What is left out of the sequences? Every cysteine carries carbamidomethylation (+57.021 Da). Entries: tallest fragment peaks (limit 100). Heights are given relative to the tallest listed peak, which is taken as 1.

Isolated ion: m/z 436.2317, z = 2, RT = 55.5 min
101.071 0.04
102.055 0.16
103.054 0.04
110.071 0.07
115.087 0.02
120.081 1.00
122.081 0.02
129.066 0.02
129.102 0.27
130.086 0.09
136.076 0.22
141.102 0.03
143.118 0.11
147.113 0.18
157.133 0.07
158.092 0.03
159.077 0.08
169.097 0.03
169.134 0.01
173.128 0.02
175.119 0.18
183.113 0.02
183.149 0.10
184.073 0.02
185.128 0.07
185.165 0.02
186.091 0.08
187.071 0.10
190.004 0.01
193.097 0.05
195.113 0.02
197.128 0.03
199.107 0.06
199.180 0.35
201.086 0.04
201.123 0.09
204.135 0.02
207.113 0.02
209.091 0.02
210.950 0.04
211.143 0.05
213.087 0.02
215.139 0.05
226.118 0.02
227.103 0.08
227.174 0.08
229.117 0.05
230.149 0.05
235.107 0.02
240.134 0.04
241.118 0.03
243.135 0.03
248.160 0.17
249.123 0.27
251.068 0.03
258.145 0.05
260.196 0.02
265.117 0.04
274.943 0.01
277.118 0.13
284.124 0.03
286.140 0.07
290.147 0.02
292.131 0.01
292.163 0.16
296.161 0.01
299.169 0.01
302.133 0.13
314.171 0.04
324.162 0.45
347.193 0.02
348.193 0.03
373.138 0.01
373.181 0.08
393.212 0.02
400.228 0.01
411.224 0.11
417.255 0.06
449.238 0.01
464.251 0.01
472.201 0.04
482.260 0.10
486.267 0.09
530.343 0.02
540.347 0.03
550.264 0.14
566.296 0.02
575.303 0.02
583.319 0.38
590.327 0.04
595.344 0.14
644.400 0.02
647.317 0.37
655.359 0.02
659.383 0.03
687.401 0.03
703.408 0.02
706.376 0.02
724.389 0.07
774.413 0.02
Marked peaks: 147.113 y1 +K; 248.160 y2 +T; 411.224 y3 +Y; 482.260 y4 +A; 595.344 y5 +I; 724.389 y6 +E; 277.118 b2 +FE; 129.102 y1-H2O; 130.086 y1-NH3; 230.149 y2-H2O; 393.212 y3-H2O; 464.251 y4-H2O; 706.376 y6-H2O; 249.123 a2; 296.161 int. EIA-H2O; 314.171 int. EIA; 348.193 int. IAY; 449.238 int. IAYT; 102.055 imm(E); 120.081 imm(F); 136.076 imm(Y)
Proposed sequence: FEIAYTK [0.99]
Mods: none; Share of listed intensity explained: 39%; Protein match: SOUL heme-binding protein (D9Q98_000698, A0A9D4Z261); Position in protein: 82-88; Species: Chlorella vulgaris; Residues the ladder does not order: none

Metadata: Material from Chlorella vulgaris was analysed. Peptides were produced with trypsin as the protease. The instrument was Q Exactive, and the fragmentation method was HCD.